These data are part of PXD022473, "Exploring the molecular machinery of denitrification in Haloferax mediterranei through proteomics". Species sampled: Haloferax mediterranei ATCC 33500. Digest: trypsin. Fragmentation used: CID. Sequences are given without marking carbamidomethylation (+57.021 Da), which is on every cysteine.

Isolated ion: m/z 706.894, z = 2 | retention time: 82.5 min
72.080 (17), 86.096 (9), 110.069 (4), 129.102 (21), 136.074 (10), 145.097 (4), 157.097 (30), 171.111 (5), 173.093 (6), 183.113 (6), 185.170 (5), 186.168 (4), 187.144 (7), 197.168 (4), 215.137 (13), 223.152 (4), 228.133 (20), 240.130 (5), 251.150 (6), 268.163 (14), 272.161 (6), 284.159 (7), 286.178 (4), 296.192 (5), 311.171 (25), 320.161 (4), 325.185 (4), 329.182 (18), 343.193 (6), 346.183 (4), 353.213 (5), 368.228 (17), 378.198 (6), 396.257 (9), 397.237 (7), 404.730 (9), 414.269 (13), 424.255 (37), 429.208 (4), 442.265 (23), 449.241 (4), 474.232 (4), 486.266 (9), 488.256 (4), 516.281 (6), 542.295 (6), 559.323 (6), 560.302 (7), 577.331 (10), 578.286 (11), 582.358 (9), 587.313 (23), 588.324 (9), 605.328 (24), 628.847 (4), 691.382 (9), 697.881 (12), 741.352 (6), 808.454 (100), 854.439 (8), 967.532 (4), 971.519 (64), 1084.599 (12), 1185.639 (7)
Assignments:
72.080 → immonium V
86.096 → immonium L/I
110.069 → immonium H
129.102 → a2
136.074 → immonium Y
145.097 → int(AT-CO)
157.097 → b2
171.111 → int(VA)
173.093 → int(AT)
187.144 → int(TL-CO)
215.137 → int(TL)
228.133 → b3
251.150 → int(IH)
268.163 → int(ATL-H2O)
272.161 → int(VAT)
286.178 → int(ATL)
311.171 → b4-H2O
329.182 → b4
368.228 → y3
404.730 → y7++
414.269 → a5
424.255 → b5-H2O
442.265 → b5
449.241 → int(ATLY)
486.266 → y8++
577.331 → a6
582.358 → y5
587.313 → b6-H2O
605.328 → b6
628.847 → y11++
697.881 → prec-H2O++
808.454 → y7
971.519 → y8
1084.599 → y9
1185.639 → y10
Best hit: GVATLYPETIHIV 0.99
Molecular formula: C66H105N15O19
Calculated monoisotopic mass: 1411.7711 Da
Explained intensity: 78%
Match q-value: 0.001
Taxon: Haloferax mediterranei
Neutral mass: 1411.773 Da
Cleavage: one end was not made by the enzyme
Order not shown by the fragments: G1-V2, P7-E8, T9-I10, H11-V13